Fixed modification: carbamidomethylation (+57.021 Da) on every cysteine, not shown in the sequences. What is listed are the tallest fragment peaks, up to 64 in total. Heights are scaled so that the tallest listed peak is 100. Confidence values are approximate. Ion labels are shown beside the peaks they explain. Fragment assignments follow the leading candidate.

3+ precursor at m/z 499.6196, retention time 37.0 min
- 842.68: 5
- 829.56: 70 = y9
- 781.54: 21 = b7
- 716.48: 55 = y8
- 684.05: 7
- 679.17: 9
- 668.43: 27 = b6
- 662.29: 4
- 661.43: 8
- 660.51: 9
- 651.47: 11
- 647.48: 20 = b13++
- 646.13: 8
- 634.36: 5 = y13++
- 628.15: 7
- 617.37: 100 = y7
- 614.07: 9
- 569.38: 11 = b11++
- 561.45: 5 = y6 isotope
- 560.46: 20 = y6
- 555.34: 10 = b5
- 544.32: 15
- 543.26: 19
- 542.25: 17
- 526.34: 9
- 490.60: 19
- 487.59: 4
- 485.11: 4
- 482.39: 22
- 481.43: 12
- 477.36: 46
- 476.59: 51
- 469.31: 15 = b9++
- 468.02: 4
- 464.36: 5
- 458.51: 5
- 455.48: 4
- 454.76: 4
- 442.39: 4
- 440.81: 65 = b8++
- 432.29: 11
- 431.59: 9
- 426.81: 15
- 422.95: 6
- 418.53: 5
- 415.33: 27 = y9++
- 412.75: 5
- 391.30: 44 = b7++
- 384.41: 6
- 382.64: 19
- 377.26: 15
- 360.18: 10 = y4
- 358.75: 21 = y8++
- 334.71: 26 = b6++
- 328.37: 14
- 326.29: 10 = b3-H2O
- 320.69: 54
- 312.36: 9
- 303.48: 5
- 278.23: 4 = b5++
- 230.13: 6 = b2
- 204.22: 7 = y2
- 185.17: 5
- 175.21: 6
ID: TKNNPILVGEAGVGK
Assignment confidence: 0.99
PTMs: none | Formula: C65H113N19O21 | Share of listed intensity explained: 54% | Species: Staphylococcus aureus | Precursor neutral mass: 1495.837 Da

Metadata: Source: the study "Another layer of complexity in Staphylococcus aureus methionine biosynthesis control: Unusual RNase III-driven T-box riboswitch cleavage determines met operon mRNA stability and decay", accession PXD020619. Taxon: Staphylococcus aureus subsp. aureus str. Newman. Sample conditions: strain: Newman; material: cells; medium: chemically defined medium without methionine; treatment: methionine addition after methionine deprivation; dose: 10 mM methionine; time: 240 min after methionine addition; method: Orbitrap Elite, label-free. Digestion enzyme: trypsin. Ion dissociation was performed by CID. The fragment scans are low resolution (about ±0.5 m/z).